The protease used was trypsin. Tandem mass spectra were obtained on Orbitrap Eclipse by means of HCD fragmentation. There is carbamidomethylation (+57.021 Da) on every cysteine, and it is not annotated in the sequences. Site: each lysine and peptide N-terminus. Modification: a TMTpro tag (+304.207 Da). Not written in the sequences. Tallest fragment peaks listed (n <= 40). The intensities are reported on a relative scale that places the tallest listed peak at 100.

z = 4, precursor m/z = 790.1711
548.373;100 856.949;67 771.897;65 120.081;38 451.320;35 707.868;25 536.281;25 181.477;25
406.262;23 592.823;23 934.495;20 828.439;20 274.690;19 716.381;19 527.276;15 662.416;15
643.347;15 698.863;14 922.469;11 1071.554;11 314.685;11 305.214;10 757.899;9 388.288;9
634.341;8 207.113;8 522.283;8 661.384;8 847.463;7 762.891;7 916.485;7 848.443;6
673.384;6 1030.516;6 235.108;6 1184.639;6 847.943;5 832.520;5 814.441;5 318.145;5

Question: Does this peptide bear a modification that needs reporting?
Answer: None to report.

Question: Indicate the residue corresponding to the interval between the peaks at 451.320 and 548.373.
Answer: For a gap of 97.053, the match is proline (P), with residue mass 97.053.

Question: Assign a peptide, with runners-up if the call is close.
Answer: TPGTWSHITEQIGMFSFTGLNPK
How sure: 0.99
Not ruled out: none

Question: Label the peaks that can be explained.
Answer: {"y2+": 548.373, "b13++": 856.949, "b11++": 771.897, "F immonium": 120.081, "y1+": 451.320, "b10++": 707.868, "b7++": 536.281, "b1+": 406.262, "b8++": 592.823, "b6+": 934.495, "b12++": 828.439, "y2++": 274.690, "b7-H2O++": 527.276, "y3+": 662.416, "b9++": 643.347, "b10-H2O++": 698.863, "b14++": 922.469, "b7+": 1071.554, "whole tag": 305.214, "b9-H2O++": 634.341, "int(FS-CO)": 207.113, "b4+": 661.384, "b5+": 847.463, "b11-H2O++": 762.891, "b6-H2O+": 916.485, "b13-NH3++": 848.443, "b16-H2O++": 1030.516, "int(FS)": 235.108, "b8+": 1184.639, "b13-H2O++": 847.943, "y5+": 832.520}

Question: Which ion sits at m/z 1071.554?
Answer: It is b7+ at m/z 1071.554: the first 7 residues (TPGTWSH), charge 1+.

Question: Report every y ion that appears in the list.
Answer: y1, y2, y3 and y5.

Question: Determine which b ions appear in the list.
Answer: b1, b4, b5, b6, b7, b8, b9, b10, b11, b12, b13 and b14.

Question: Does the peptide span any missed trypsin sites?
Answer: Zero.